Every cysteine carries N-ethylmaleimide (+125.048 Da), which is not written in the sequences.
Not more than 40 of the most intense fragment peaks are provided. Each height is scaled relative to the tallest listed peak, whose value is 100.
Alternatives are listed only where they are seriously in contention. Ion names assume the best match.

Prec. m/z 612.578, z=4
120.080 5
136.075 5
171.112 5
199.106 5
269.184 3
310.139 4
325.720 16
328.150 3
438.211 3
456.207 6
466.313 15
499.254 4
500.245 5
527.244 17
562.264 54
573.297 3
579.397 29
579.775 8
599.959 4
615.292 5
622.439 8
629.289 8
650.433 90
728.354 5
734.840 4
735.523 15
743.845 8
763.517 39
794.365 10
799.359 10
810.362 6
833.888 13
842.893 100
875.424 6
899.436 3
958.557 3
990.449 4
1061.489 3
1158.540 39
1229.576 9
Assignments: 120.080 b2-NH3^2; 171.112 internal-PT-CO; 199.106 internal-PT; 310.139 internal-PTE-H2O; 325.720 b6^2; 328.150 internal-PTE; 438.211 y7^2; 456.207 internal-PTEQ; 466.313 b4; 500.245 y4; 527.244 internal-PTEQA; 562.264 y15^3; 579.397 b5; 579.775 y10^2; 599.959 y16^3; 615.292 y11^2; 622.439 a6; 629.289 y5; 650.433 b6; 728.354 y6; 734.840 y13-H2O^2; 735.523 a7; 743.845 y13^2; 763.517 b7; 794.365 y14^2; 833.888 y15-H2O^2; 842.893 y15^2; 875.424 y7; 899.436 y16^2; 990.449 y8; 1061.489 y9; 1158.540 y10; 1229.576 y11
Putative peptide: RVPLIAIPTEQAPADFVEHSEK
Posterior probability: 0.99
Could also be: none
Modified residues: none | Monoisotopic mass: 2446.2856 Da | Matched intensity: 94% | Cleavages seen: 14 of 21 | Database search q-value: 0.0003 | Order taken from the database: R1-L4, E10-Q11, H19-K22

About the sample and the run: The study's record names Yarrowia lipolytica and Rhodotorula toruloides. Sample conditions: strain: IFO0880; material: cells; method: label-free data-dependent acquisition, Orbitrap Fusion Lumos. Digestion protease: trypsin. The experiment used HCD for fragmentation.